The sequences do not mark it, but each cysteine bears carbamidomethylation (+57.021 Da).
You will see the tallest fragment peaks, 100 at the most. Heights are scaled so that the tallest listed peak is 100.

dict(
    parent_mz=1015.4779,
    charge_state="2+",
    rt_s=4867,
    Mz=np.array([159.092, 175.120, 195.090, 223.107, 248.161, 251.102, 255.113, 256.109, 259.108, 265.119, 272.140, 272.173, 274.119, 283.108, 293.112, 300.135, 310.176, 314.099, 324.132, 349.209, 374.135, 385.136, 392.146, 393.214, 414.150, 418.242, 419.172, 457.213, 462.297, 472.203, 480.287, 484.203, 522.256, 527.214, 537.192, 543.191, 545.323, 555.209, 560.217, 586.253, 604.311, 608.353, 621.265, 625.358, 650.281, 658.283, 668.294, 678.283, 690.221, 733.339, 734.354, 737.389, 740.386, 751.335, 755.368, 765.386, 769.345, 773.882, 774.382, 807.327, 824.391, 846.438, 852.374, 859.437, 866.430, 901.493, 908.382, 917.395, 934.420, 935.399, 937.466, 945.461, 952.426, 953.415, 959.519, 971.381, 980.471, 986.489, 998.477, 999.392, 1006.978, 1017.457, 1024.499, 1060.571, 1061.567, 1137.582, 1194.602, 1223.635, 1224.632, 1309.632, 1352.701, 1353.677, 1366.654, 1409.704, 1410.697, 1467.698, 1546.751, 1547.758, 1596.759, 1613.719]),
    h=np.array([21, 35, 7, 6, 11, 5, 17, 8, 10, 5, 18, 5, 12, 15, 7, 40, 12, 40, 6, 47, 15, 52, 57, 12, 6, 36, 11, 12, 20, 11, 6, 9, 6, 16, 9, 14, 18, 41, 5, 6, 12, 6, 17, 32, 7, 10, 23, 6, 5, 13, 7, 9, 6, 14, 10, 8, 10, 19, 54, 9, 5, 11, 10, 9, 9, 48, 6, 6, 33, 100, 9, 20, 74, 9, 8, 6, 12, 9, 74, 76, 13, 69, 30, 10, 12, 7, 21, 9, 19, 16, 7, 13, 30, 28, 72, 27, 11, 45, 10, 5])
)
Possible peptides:
1. (+26.02)-DGDAVHGEYTLLEADGSVR (fair, 80%)
Neutral mass: 2028.941 Da
Fragment ions: y1 at 175.12, b3 at 314.10, b4 at 385.14, y4 at 418.24, b5 at 484.20, b10-H2O++ at 527.21, y6 at 604.31, b6 at 621.27, b7 at 678.28, y7 at 733.34, y14++ at 773.88, b8 at 807.33, y8 at 846.44, y9 at 959.52, precursor-NH3++ at 1006.98, y10 at 1060.57, y10 M+1 at 1061.57, y11 at 1223.64, y13 at 1409.70, y14 at 1546.75

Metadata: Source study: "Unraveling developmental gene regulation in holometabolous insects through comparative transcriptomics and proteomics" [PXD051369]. Sample source (organism): Bombyx mori. Recorded for this sample: material: whole animal; time: pupa, day 3 post-pupation; stage: pupa. The digesting enzyme was trypsin. Peptides were fragmented with HCD and the spectra were recorded on Orbitrap Exploris 480.